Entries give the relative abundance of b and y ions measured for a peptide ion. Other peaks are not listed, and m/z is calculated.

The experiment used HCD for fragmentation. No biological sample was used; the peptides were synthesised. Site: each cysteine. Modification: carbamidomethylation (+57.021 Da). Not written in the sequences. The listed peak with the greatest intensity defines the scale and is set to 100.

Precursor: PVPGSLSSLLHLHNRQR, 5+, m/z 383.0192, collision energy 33
175.119 : 19 "y1"
197.128 : 25 "b2"
287.164 : 3 "y4^2+"
294.181 : 3 "b3"
303.178 : 5 "y2"
320.846 : 23 "y7^3+"
351.203 : 8 "b4"
355.694 : 19 "y5^2+"
358.541 : 12 "y8^3+"
396.235 : 5 "y9^3+"
412.236 : 45 "y6^2+"
425.246 : 5 "y10^3+"
438.235 : 23 "b5"
454.257 : 4 "y11^3+"
480.765 : 100 "y7^2+"
537.307 : 80 "y8^2+"
573.322 : 3 "y4"
593.849 : 29 "y9^2+"
637.365 : 19 "y10^2+"
680.881 : 9 "y11^2+"
710.380 : 7 "y5"
823.465 : 5 "y6"

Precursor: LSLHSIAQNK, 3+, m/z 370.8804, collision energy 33
147.113 : 30 "y1"
201.123 : 28 "b2"
261.156 : 66 "y2"
389.214 : 13 "y3"
399.217 : 100 "y7^2+"
451.266 : 4 "b4"
455.759 : 5 "y8^2+"
460.251 : 60 "y4"
499.275 : 14 "y9^2+"
538.298 : 15 "b5"
573.336 : 25 "y5"
660.367 : 78 "y6"
797.426 : 17 "y7"

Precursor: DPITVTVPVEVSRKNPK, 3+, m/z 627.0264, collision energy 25
147.113 : 6 "y1"
213.087 : 18 "b2"
244.166 : 4 "y2"
326.171 : 21 "b3"
427.219 : 15 "b4"
526.287 : 4 "b5"
577.338 : 27 "y10^2+"
677.396 : 57 "y12^2+"
726.930 : 51 "y13^2+"
777.454 : 100 "y14^2+"
833.996 : 17 "y15^2+"
1153.669 : 7 "y10"

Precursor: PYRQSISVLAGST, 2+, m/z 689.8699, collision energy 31
120.066 : 50 "y1"
207.098 : 24 "y2"
335.156 : 14 "y4"
373.203 : 7 "b6^2+"
416.719 : 38 "b7^2+"
417.224 : 16 "b3"
448.240 : 22 "y5"
466.253 : 73 "b8^2+"
522.795 : 52 "b9^2+"
545.283 : 12 "b4"
558.314 : 23 "b10^2+"
586.825 : 14 "b11^2+"
630.341 : 9 "b12^2+"
632.315 : 8 "b5"
745.399 : 20 "b6"
832.431 : 37 "b7"
931.500 : 100 "b8"
1044.584 : 68 "b9"
1115.621 : 42 "b10"
1172.642 : 31 "b11"

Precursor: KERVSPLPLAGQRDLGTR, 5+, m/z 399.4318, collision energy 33
175.119 : 19 "y1"
276.167 : 1 "y2"
300.677 : 12 "b5^2+"
333.188 : 8 "y3"
349.203 : 29 "b6^2+"
359.204 : 2 "y6^2+"
395.223 : 3 "y11^3+"
405.745 : 87 "b7^2+"
423.233 : 4 "y7^2+"
446.272 : 20 "y4"
451.744 : 47 "y8^2+"
454.272 : 17 "b8^2+"
487.262 : 100 "y9^2+"
510.814 : 2 "b9^2+"
543.804 : 21 "y10^2+"
561.299 : 6 "y5"
592.331 : 8 "y11^2+"
600.346 : 5 "b5"
697.399 : 2 "b6"
810.483 : 4 "b7"

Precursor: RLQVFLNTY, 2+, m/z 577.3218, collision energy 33
182.081 : 54 "y1"
249.163 : 3 "b4^2+"
270.192 : 3 "b2"
283.129 : 44 "y2"
322.698 : 6 "b5^2+"
379.240 : 2 "b6^2+"
397.172 : 2 "y3"
398.251 : 21 "b3"
486.785 : 8 "b8^2+"
497.319 : 63 "b4"
644.388 : 100 "b5"
757.472 : 89 "b6"
871.515 : 98 "b7"
972.562 : 18 "b8"

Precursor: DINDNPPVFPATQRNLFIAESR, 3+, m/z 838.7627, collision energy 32
175.119 : 5 "y1"
229.118 : 9 "b2"
262.151 : 15 "y2"
343.161 : 5 "b3"
458.188 : 4 "b4"
462.231 : 2 "y4"
572.231 : 2 "b5"
703.381 : 1 "y12^2+"
722.383 : 2 "y6"
751.907 : 30 "y13^2+"
825.442 : 18 "y14^2+"
874.976 : 7 "y15^2+"
923.502 : 56 "y16^2+"
949.510 : 2 "y8"
972.029 : 100 "y17^2+"
1029.050 : 17 "y18^2+"
1086.563 : 6 "y19^2+"
1143.585 : 4 "y20^2+"

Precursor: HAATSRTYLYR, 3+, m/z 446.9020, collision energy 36
175.119 : 51 "y1"
209.103 : 42 "b2"
280.140 : 4 "b3"
338.182 : 13 "y2"
381.188 : 3 "b4"
444.720 : 6 "b8^2+"
451.266 : 13 "y3"
479.759 : 5 "y7^2+"
501.262 : 3 "b9^2+"
530.283 : 6 "y8^2+"
565.801 : 48 "y9^2+"
601.320 : 100 "y10^2+"
614.330 : 19 "y4"
715.377 : 31 "y5"

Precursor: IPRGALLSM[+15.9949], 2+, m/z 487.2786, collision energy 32
166.053 : 99 "y1"
253.085 : 100 "y2"
304.698 : 1 "b6^2+"
366.169 : 6 "y3"
367.245 : 5 "b3"
424.267 : 1 "b4"
430.737 : 2 "y8^2+"
495.304 : 14 "b5"
608.388 : 67 "b6"
721.472 : 79 "b7"
763.413 : 1 "y7"
808.504 : 27 "b8"
860.466 : 12 "y8"

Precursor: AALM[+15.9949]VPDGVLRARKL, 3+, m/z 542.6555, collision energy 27
143.081 : 9 "b2"
256.166 : 12 "b3"
403.201 : 13 "b4"
456.809 : 17 "y8^2+"
502.269 : 5 "b5"
514.322 : 2 "y9^2+"
562.849 : 100 "y10^2+"
612.383 : 71 "y11^2+"
685.900 : 75 "y12^2+"
742.443 : 25 "y13^2+"
777.961 : 2 "y14^2+"

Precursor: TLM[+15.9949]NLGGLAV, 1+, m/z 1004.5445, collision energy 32
189.123 : 5 "y2"
215.139 : 14 "b2"
362.174 : 40 "b3"
416.250 : 2 "y5"
476.217 : 77 "b4"
529.334 : 7 "y6"
589.301 : 100 "b5"
643.377 : 4 "y7"
646.323 : 10 "b6"
703.344 : 31 "b7"
816.428 : 24 "b8"
887.466 : 13 "b9"

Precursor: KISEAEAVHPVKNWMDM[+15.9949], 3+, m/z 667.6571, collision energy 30
166.053 : 100 "y1"
242.186 : 15 "b2"
281.080 : 39 "y2"
412.121 : 7 "y3"
483.256 : 22 "b9^2+"
518.733 : 12 "y8^2+"
587.263 : 24 "y9^2+"
658.341 : 27 "b6"
729.378 : 12 "b7"
828.446 : 41 "b8"
860.946 : 7 "b15^2+"
880.393 : 46 "y15^2+"
918.459 : 12 "b16^2+"
936.935 : 20 "y16^2+"
965.505 : 15 "b9"
1036.459 : 39 "y8"
1173.518 : 7 "y9"

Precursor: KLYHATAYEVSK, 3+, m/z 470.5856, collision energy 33
147.113 : 61 "y1"
234.145 : 100 "y2"
242.186 : 3 "b2"
271.658 : 61 "b4^2+"
307.176 : 16 "b5^2+"
313.163 : 5 "y5^2+"
333.213 : 49 "y3"
357.700 : 13 "b6^2+"
393.219 : 10 "b7^2+"
399.206 : 3 "y7^2+"
405.250 : 10 "b3"
462.256 : 33 "y4"
474.751 : 11 "b8^2+"
503.254 : 54 "y9^2+"
539.272 : 16 "b9^2+"
542.309 : 46 "b4"
584.785 : 16 "y10^2+"
613.346 : 7 "b5"
625.319 : 43 "y5"
632.322 : 11 "b11^2+"
641.327 : 18 "y11^2+"
696.356 : 54 "y6"
785.430 : 10 "b7"
797.404 : 41 "y7"
868.441 : 30 "y8"
948.494 : 7 "b8"
1005.500 : 5 "y9"
1077.536 : 11 "b9"